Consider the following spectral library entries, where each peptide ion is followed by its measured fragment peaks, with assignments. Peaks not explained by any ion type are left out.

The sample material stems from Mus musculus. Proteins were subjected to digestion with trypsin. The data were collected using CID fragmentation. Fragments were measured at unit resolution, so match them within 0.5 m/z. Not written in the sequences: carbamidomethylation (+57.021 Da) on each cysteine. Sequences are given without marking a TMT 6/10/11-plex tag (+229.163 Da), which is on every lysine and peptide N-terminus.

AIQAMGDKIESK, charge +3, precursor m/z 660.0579
376.24	21	y1+
463.38	14	y2+
531.82	100	y5++
542.47	18	b3+
592.46	21	y3+
618.05	24	y7++
637.33	21	b8++
654.16	40	prec-H2O+++
694.06	16	b9++
719.20	29	y9++
783.07	24	y10++
839.78	35	y11++
916.56	76	b7+
917.56	27	b7+ M+1
ID confidence: very high

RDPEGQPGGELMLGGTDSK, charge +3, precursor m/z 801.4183
364.16	6	b4++
376.29	12	y1+
456.96	16	b6++
463.35	59	y2+
464.40	9	y2+ M+1
501.38	49	b2+
562.40	6	b9++
578.41	16	y3+
579.35	6	y3+ M+1
627.06	78	b10++
679.42	15	y4+
683.48	62	b11++
727.34	10	b4+
736.51	27	y5+
737.44	12	y5+ M+1
746.04	25	y13++
749.03	100	b12++
767.52	6	b5-NH3+
775.48	9	y6-H2O+
784.50	6	b5+
793.55	38	y6+
794.50	8	y6+ M+1
834.06	42	b14++
862.41	10	b15++
895.46	13	b6-NH3+
906.56	50	y7+
907.56	14	y7+ M+1
912.60	29	b6+
913.58	12	b6+ M+1
942.78	9	y17-H2O++
951.73	65	y17++
970.72	59	b17++
1014.34	7	b18++
1037.61	25	y8+
1038.61	9	y8+ M+1
1150.75	18	y9+
1490.93	13	y13+
1491.90	6	y13+ M+1
ID confidence: very high